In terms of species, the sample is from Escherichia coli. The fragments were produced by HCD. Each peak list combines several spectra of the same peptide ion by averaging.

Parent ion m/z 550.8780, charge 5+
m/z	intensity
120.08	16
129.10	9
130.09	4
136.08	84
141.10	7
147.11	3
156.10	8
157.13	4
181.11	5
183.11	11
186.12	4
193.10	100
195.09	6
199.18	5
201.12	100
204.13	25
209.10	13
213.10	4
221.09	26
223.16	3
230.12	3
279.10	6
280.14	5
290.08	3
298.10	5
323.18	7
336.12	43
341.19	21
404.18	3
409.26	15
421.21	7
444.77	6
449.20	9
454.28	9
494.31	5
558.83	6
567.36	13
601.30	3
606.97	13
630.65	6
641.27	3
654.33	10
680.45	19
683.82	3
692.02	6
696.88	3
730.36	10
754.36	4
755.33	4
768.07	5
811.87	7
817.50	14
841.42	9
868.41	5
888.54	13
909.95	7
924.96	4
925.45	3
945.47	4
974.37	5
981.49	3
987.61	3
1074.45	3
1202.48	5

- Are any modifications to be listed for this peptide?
  Yes. On the peptide: carbamidomethylation on C11.

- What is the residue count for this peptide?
  Residue count: 24.

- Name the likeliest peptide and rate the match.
  * GYDILDLAAHC[Carbamidomethyl]EFEEVAHLLIHGK (confidence 99%)

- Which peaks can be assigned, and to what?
  147.11 = y1, 204.13 = y2, 341.19 = y3, 454.28 = y4, 567.36 = y5, 680.45 = y6, 817.50 = y7, 409.26 = y7++, 888.54 = y8, 444.77 = y8++, 987.61 = y9, 494.31 = y9++, 558.83 = y10++, 696.88 = y12++, 841.42 = y14++, 909.95 = y15++, 606.97 = y15+++, 945.47 = y16++, 630.65 = y16+++, 654.33 = y17+++, 692.02 = y18+++, 730.36 = y19+++, 768.07 = y20+++, 221.09 = b2, 336.12 = b3, 449.20 = b4, 129.10 = y1-H2O, 130.09 = y1-NH3, 186.12 = y2-H2O, 323.18 = y3-H2O, 193.10 = a2, 421.21 = a4, 181.11 = int. AH-CO, 195.09 = int. HG, 209.10 = int. AH, 279.10 = int. YD, 280.14 = int. AAH, 290.08 = int. C[Carbamidomethyl]E, 298.10 = int. HC[Carbamidomethyl], 120.08 = imm(F), 136.08 = imm(Y)

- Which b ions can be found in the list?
  b2, b3 and b4.

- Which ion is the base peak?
  The annotation at m/z 193.10 is a2, which stands for the first 2 residues (GY), charge 1+, minus CO.

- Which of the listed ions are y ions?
  y1, y2, y3, y4, y5, y6, y7, y8, y9, y10, y12, y14, y15, y16, y17, y18, y19 and y20.